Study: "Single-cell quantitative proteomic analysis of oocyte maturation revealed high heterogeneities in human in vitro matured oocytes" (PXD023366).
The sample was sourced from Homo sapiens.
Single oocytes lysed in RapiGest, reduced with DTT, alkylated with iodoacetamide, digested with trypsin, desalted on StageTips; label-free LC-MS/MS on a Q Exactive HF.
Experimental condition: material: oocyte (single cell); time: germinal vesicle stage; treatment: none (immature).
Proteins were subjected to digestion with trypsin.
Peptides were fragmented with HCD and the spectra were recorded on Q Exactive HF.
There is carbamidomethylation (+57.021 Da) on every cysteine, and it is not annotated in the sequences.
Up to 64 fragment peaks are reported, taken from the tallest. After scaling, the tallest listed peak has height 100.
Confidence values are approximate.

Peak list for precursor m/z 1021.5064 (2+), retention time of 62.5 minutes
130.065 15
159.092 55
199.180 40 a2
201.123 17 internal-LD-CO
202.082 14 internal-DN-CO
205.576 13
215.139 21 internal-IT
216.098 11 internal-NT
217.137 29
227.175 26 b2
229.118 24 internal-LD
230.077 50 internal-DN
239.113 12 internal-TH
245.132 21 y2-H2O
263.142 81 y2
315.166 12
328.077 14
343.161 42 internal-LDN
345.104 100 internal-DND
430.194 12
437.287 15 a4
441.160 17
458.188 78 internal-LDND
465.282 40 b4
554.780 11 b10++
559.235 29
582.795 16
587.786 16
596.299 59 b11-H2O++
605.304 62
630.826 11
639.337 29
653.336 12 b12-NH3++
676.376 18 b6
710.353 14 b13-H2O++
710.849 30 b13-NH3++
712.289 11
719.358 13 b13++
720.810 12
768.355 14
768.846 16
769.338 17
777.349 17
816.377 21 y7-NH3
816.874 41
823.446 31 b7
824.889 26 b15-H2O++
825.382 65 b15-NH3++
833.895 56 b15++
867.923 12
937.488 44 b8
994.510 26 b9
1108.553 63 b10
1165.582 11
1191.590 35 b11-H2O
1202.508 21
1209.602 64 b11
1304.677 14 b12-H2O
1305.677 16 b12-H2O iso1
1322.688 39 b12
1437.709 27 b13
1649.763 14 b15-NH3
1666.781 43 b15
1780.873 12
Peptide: IITHPNFNGNTLDNDIML, probability 99%
Calculated mass: 2040.9939 Da; Backbone bonds with an ion: 12 of 17; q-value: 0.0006; From protein: Trypsin (P00761); Species: Sus scrofa; Termini: one end was not made by the enzyme; Order not fixed by the main ion series: T3-H4, P5-N6, N14-D15, M17-L18